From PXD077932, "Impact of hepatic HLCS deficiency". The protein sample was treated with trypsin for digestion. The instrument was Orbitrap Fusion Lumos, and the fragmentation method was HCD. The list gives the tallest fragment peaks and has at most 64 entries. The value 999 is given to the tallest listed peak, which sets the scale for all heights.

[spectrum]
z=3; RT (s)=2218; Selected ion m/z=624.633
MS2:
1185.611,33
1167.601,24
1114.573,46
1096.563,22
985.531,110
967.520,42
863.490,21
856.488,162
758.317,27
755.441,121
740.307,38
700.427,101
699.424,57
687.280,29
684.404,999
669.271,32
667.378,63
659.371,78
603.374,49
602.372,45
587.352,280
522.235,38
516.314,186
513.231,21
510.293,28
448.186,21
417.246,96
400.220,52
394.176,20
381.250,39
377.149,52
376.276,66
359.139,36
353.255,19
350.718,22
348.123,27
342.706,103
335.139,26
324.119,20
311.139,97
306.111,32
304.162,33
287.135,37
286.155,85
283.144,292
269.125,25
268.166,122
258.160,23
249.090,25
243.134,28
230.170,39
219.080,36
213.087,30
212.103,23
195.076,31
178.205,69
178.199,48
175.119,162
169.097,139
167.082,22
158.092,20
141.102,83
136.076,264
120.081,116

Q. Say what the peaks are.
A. y6+ = 684.404, a2+ = 283.144, y5+ = 587.352, imm Y = 136.076, y4+ = 516.314, y1+ = 175.119, y8+ = 856.488, AP internal = 169.097, PAV internal = 268.166, y7+ = 755.441, imm F = 120.081, y9+ = 985.531, y6++ = 342.706, b2+ = 311.139, y3+ = 417.246, AP-CO internal = 141.102, y6-NH3+ = 667.378, y3-NH3+ = 400.220, AGTM[Oxidation] internal = 377.149, y10+ = 1114.573, y9-H2O+ = 967.520, PAVL internal = 381.250, b7-H2O+ = 740.307, b5-H2O+ = 522.235, y2-NH3+ = 287.135, M[Oxidation]A internal = 219.080, y11+ = 1185.611, y2+ = 304.162, b6-H2O+ = 669.271, GTM[Oxidation] internal = 306.111, b6+ = 687.280, LE internal = 243.134, PAVLE internal = 510.293, b7+ = 758.317, M[Oxidation]AE internal = 348.123, TM[Oxidation] internal = 249.090, y11-H2O+ = 1167.601, y10-H2O+ = 1096.563, y1-NH3+ = 158.092

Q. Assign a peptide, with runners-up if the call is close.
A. YFAGTM[Oxidation]AEETAPAVLER (99%)

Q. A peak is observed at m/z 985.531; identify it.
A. Ion y9+ is the peak at m/z 985.531: the last 9 residues (ETAPAVLER), charge 1+.

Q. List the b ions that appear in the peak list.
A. b2, b6 and b7.

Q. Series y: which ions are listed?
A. y1, y2, y3, y4, y5, y6, y7, y8, y9, y10 and y11.